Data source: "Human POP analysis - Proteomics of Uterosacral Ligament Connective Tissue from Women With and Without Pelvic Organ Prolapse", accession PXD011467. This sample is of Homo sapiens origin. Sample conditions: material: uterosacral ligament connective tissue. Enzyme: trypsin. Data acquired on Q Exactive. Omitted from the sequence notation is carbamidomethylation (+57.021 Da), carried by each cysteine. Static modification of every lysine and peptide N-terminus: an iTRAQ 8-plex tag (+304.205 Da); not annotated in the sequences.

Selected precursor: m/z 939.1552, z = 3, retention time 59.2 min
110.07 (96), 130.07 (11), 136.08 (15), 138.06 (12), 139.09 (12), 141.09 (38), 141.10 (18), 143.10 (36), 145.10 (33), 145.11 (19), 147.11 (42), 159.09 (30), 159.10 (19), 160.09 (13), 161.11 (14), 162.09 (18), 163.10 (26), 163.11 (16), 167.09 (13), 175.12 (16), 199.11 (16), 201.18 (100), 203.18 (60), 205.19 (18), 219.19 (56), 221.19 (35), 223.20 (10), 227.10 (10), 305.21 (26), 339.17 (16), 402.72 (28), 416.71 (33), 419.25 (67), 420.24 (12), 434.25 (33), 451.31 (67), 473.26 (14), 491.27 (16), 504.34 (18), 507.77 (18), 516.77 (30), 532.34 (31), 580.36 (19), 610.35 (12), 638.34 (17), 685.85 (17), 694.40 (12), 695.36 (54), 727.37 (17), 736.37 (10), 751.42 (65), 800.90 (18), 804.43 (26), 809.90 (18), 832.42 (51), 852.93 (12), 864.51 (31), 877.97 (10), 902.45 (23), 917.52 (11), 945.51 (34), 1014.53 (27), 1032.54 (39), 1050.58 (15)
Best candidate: EGFGHLSPTGTTEFWLGNEK - 0.99
Molecular formula: C114[13C]14H191N31[15N]2O38; Matched intensity: 48%; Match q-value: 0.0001; Taxon: Homo sapiens; Order not fixed by the main ion series: P8-E13
Fragment assignments:
451.31  y1
580.36  y2
694.40  y3
751.42  y4
864.51  y5
1050.58  y6
434.25  b1
491.27  b2
638.34  b3
695.36  b4
832.42  b5
416.71  b5 2+
945.51  b6
473.26  b6 2+
1032.54  b7
516.77  b7 2+
809.90  b13 2+
1014.53  b7-H2O
507.77  b7-H2O 2+
685.85  b11-H2O 2+
736.37  b12-H2O 2+
800.90  b13-H2O 2+
610.35  a3
804.43  a5
199.11  PT internal
110.07  immonium H
159.09  immonium W
305.21  whole tag